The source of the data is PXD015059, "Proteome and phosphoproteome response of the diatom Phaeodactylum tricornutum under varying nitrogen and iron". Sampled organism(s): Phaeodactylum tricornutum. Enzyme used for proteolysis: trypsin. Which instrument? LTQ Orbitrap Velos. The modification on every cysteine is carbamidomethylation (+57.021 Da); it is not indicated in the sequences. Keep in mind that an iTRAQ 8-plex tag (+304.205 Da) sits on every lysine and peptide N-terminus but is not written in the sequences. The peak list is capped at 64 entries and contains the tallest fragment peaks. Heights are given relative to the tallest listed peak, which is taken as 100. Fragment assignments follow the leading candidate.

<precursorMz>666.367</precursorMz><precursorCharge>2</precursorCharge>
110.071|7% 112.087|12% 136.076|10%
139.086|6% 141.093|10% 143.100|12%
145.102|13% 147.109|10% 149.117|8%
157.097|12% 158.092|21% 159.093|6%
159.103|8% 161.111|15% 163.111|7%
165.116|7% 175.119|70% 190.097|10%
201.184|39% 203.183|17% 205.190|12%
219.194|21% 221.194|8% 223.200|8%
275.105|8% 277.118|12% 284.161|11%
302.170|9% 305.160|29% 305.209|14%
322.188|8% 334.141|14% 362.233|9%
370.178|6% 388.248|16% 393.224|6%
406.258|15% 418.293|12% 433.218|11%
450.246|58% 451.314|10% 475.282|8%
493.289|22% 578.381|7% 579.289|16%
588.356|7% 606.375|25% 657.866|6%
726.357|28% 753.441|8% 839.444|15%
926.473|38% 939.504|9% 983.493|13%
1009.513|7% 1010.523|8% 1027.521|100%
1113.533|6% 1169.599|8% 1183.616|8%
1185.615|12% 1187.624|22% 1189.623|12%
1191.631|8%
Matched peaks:
| m/z | ion |
|---|---|
| 175.119 | y1 +R |
| 322.188 | y2 +F |
| 393.224 | y3 +A |
| 450.246 | y4 +G |
| 579.289 | y5 +E |
| 726.357 | y6 +F |
| 839.444 | y7 +I |
| 926.473 | y8 +S |
| 406.258 | b1 +T |
| 493.289 | b2 +S |
| 606.375 | b3 +I |
| 753.441 | b4 +F |
| 939.504 | b6 +EG |
| 158.092 | y1-NH3 |
| 305.160 | y2-NH3 |
| 433.218 | y4-NH3 |
| 475.282 | b2-H2O |
| 578.381 | a3 |
| 277.118 | FE internal |
| 334.141 | FEG internal |
| 112.087 | imm(R-NH3) |
Interpretation: TSIFEGAFR
Estimated probability: 0.99
Elemental formula: C54[13C]7H94N15[15N]O17 | Cleavages seen: 8 of 8 | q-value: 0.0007 | Taxon: Phaeodactylum tricornutum | Observed mass: 1330.719 Da | Stretches of unproven order: none